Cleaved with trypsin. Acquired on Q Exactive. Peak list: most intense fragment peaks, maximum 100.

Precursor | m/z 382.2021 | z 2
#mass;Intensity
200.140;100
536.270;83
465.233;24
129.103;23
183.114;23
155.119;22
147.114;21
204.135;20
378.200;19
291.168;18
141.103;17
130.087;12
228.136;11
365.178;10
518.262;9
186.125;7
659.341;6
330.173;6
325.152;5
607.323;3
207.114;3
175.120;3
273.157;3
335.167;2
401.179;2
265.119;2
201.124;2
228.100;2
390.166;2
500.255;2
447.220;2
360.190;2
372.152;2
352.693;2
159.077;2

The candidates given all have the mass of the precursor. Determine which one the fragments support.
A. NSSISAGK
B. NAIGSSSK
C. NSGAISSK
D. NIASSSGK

Choice D, NIASSSGK. How many b and y ions does each candidate match? 2 for A, 2 for B, 1 for C and 7 for D.

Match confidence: high, 99%
Assigned peaks:
200.140  a(2)+
536.270  y(6)+
465.233  y(5)+
129.103  y(1)-H2O+
147.114  y(1)+
204.135  y(2)+
378.200  y(4)+
291.168  y(3)+
130.087  y(1)-NH3+
228.136  b(2)+
518.262  y(6)-H2O+
186.125  y(2)-H2O+
273.157  y(3)-H2O+
447.220  y(5)-H2O+
360.190  y(4)-H2O+
159.077  internal AS